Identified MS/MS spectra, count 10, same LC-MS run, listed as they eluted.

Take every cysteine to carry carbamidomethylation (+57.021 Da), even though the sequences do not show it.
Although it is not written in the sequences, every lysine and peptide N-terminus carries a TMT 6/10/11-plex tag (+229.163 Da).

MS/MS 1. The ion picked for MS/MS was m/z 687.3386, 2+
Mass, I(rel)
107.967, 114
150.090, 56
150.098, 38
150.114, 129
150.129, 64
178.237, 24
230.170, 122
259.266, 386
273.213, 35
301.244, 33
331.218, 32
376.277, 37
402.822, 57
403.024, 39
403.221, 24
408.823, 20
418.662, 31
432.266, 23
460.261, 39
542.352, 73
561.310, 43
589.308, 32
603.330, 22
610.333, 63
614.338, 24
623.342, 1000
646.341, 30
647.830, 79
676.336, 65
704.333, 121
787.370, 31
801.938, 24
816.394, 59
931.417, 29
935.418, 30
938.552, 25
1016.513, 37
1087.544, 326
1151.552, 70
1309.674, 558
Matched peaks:
- intact tag, 230.170
- b1, 331.218
- y1, 376.277
- a2, 432.266
- b2, 460.261
- a3, 561.310
- b3, 589.308
- a4, 676.336
- b4, 704.333
- b5-CH4SO, 787.370
Possible identities:
#1 TEEDM(+15.99)M(+15.99)K - 0.90
Modifications: oxidation on M5 and oxidation on M6
Precursor mass error: +0.5 ppm
Bonds covered: 5 of 6

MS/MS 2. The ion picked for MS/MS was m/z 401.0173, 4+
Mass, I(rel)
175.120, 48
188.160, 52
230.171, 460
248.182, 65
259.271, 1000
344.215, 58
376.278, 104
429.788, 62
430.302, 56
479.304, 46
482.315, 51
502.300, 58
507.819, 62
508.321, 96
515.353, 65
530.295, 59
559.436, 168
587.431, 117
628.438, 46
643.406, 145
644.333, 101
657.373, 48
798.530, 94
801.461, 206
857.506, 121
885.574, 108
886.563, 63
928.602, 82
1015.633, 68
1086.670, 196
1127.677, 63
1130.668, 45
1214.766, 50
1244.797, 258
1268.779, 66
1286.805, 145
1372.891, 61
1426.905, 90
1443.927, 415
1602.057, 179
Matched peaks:
- intact tag, 230.171
- y1, 376.278
- y7++, 507.819
- y2-NH3, 515.353
- a1, 559.436
- b1, 587.431
- y3-NH3, 628.438
- b3, 798.530
Possible identities:
#1 KPNSALRK - 0.90
Modifications: only the fixed ones
Precursor mass error: +0.5 ppm
Bonds covered: 3 of 7

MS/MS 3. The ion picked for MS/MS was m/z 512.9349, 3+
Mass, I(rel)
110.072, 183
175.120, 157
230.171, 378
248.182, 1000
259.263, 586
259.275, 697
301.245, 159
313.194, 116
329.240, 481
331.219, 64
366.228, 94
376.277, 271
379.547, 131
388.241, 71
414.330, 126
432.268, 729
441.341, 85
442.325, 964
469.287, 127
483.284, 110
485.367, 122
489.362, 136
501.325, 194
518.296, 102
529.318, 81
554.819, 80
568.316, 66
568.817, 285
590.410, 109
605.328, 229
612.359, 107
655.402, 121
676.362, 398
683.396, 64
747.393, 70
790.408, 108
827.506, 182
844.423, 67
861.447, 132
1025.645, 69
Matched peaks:
- y1, 175.120
- intact tag, 230.171
- b1, 331.219
- b2, 432.268
- a3, 501.325
- y4, 518.296
- b3, 529.318
- y5, 605.328
- b4-CH4SO, 612.359
- b4, 676.362
- b5-CH4SO, 683.396
- b5, 747.393
- y7, 790.408
Possible identities:
#1 TTPM(+15.99)ANASTIER - 0.99
Modifications: oxidation on M4
Precursor mass error: +0.8 ppm
Bonds covered: 8 of 11

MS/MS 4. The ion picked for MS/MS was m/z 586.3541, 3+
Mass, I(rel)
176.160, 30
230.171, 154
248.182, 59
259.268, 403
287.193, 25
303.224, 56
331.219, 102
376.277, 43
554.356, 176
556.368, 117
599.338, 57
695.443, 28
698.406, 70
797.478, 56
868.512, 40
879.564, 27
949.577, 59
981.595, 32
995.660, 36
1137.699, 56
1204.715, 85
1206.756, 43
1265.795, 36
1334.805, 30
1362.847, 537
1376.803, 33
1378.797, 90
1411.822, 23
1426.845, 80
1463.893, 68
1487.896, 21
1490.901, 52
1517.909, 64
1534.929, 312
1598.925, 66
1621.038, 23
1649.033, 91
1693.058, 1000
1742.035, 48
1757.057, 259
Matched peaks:
- intact tag, 230.171
- a1, 303.224
- b1, 331.219
- y1, 376.277
- y3-CH4SO, 556.368
- b4, 599.338
- b5, 698.406
- b6, 797.478
- b7, 868.512
- b8, 981.595
- y7-CH4SO, 995.660
- b9, 1137.699
- y10-CH4SO, 1265.795
- y11-CH4SO, 1362.847
- y11, 1426.845
- precursor, 1757.057
Possible identities:
#1 TPGNVVALRPM(+15.99)K - 0.90
Modifications: oxidation on M11
Precursor mass error: -1.7 ppm
Bonds covered: 8 of 11

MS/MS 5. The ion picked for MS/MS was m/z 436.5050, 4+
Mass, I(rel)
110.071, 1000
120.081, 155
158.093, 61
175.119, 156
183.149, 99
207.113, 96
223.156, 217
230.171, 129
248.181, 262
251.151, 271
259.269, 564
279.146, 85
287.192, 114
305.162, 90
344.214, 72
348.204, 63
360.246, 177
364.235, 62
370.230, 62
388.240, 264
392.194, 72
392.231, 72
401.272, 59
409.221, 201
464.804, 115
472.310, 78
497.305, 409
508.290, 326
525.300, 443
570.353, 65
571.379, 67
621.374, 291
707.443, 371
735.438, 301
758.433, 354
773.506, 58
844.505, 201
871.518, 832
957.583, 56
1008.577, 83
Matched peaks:
- immonium H, 110.071
- immonium F, 120.081
- y1-NH3, 158.093
- y1, 175.119
- int. IH-CO, 223.156
- intact tag, 230.171
- int. IH, 251.151
- b1, 287.192
- y2-NH3, 305.162
- int. HPI, 348.204
- a2, 360.246
- int. IHL, 364.235
- b2-H2O, 370.230
- b2, 388.240
- y3-NH3, 392.194
- y3, 409.221
- a3, 497.305
- y4, 508.290
- b3, 525.300
- y5, 621.374
- a5, 707.443
- b5, 735.438
- y6, 758.433
- y7, 871.518
- y8, 1008.577
Possible identities:
#1 GTHPIHLHLVSFR - 0.99
Modifications: only the fixed ones
Precursor mass error: -1.9 ppm
Bonds covered: 10 of 12

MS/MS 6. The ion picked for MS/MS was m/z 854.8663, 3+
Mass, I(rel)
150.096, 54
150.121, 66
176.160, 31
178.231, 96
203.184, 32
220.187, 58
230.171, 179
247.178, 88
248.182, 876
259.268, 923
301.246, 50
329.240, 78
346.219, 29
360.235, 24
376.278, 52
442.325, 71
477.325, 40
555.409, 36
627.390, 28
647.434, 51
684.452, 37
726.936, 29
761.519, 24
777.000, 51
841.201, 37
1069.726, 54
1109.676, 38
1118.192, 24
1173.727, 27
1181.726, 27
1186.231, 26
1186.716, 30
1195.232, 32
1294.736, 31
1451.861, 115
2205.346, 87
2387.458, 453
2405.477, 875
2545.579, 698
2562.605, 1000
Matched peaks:
- intact tag, 230.171
- a1, 301.246
- b1, 329.240
- y1, 376.278
- b2, 442.325
- y2, 477.325
- b3, 555.409
- y4, 647.434
- b4, 684.452
- y8, 1069.726
- precursor, 2562.605
Possible identities:
#1 VLLEGNRPATGRPVLLGITK - 0.90
Modifications: only the fixed ones
Precursor mass error: -0.6 ppm
Bonds covered: 8 of 19

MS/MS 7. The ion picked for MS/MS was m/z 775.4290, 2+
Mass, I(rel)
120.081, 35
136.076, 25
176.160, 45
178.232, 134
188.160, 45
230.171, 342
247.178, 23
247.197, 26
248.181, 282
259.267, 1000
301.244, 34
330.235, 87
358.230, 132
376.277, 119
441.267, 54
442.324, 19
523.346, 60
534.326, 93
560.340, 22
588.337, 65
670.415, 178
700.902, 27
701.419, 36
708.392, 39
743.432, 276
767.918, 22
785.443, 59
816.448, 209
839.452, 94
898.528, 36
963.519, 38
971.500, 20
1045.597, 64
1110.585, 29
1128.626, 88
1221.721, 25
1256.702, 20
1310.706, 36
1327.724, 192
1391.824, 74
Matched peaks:
- immonium F, 120.081
- intact tag, 230.171
- a1, 330.235
- b1, 358.230
- y1, 376.277
- b2-CH4SO, 441.267
- y2, 523.346
- b3-CH4SO, 588.337
- y3, 670.415
- b4-CH4SO, 701.419
- precursor-CH4SO++, 743.432
- y4, 785.443
- b5-CH4SO, 816.448
- y5, 898.528
- b6-CH4SO, 963.519
- y6, 1045.597
- b7-CH4SO, 1110.585
- y7-CH4SO, 1128.626
Possible identities:
#1 QM(+15.99)FLDFFK - 0.99
Modifications: oxidation on M2
Precursor mass error: +1.2 ppm
Bonds covered: 7 of 7

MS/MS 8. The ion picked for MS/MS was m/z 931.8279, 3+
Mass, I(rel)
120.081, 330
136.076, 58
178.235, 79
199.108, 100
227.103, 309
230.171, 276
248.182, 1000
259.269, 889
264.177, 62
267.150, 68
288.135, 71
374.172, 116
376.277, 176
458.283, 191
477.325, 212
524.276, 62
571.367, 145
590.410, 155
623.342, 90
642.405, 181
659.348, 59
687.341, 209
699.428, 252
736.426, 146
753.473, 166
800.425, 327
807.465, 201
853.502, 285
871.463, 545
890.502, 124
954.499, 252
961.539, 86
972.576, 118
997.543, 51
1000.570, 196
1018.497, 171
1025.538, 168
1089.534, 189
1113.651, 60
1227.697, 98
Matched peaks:
- immonium F, 120.081
- immonium Y, 136.076
- intact tag, 230.171
- y1, 376.277
- b2, 458.283
- y2, 477.325
- b3, 571.367
- y3, 590.410
- b4, 642.405
- b5, 699.428
- y4, 753.473
- b7, 853.502
- a8, 972.576
- b8, 1000.570
- b9, 1113.651
- b10, 1227.697
Possible identities:
#1 LDIAGPGFINFYM(+15.99)NNQYLTK - 0.99
Modifications: oxidation on M13
Precursor mass error: +0.2 ppm
Bonds covered: 12 of 19

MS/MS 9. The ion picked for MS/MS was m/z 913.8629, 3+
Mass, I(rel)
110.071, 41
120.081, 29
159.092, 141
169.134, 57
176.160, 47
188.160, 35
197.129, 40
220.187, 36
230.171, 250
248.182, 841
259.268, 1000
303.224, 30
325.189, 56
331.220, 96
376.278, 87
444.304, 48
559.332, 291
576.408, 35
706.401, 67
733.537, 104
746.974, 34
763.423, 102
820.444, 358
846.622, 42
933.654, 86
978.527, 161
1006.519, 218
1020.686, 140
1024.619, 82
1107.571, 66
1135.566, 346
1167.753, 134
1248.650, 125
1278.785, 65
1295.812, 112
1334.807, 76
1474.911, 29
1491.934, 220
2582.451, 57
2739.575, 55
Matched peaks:
- immonium F, 120.081
- immonium W, 159.092
- int. PV-CO, 169.134
- int. PV, 197.129
- intact tag, 230.171
- a1, 303.224
- int. PVQ, 325.189
- b1, 331.220
- y1, 376.278
- b2, 444.304
- b3, 559.332
- b4, 706.401
- y2, 733.537
- b5, 763.423
- b6, 820.444
- y3, 846.622
- y4, 933.654
- a7, 978.527
- b7, 1006.519
- y5, 1020.686
- a8, 1107.571
- b8, 1135.566
- y6, 1167.753
- b9, 1248.650
- y7-NH3, 1278.785
- y7, 1295.812
- y9-NH3, 1474.911
- y9, 1491.934
- precursor, 2739.575
Possible identities:
#1 TIDFGGWELPVQFSSIKK - 0.99
Modifications: only the fixed ones
Precursor mass error: +1.9 ppm
Bonds covered: 16 of 17

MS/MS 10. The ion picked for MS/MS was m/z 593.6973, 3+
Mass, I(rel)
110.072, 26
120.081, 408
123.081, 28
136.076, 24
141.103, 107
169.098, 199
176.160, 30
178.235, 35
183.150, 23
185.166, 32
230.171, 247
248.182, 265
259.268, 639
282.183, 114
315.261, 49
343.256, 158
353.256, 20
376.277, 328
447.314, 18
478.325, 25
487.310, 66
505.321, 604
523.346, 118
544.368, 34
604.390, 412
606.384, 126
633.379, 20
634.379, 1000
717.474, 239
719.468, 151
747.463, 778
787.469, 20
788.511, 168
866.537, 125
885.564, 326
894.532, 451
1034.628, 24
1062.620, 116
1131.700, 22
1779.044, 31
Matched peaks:
- immonium F, 120.081
- immonium Y, 136.076
- int. PA-CO, 141.103
- int. PA, 169.098
- intact tag, 230.171
- int. PAL, 282.183
- a1, 315.261
- b1, 343.256
- y1, 376.277
- a2, 478.325
- y2-H2O, 487.310
- y2, 505.321
- y3, 604.390
- a3, 606.384
- b3, 634.379
- y4, 717.474
- a4, 719.468
- b4, 747.463
- y5, 788.511
- a5, 866.537
- y6, 885.564
- b5, 894.532
- a7, 1034.628
- b7, 1062.620
Possible identities:
#1 LYQLFPALVEK - 0.99
Modifications: only the fixed ones
Precursor mass error: -2.6 ppm
Bonds covered: 9 of 10

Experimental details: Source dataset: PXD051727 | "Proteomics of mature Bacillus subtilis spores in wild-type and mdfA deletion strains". The analysed material came from Bacillus subtilis PY79. Experimental condition: strain: PY79; material: mature spores; extract: high pH reversed-phase peptide fraction; fraction: 8. Protease: trypsin. MS used: Orbitrap Fusion.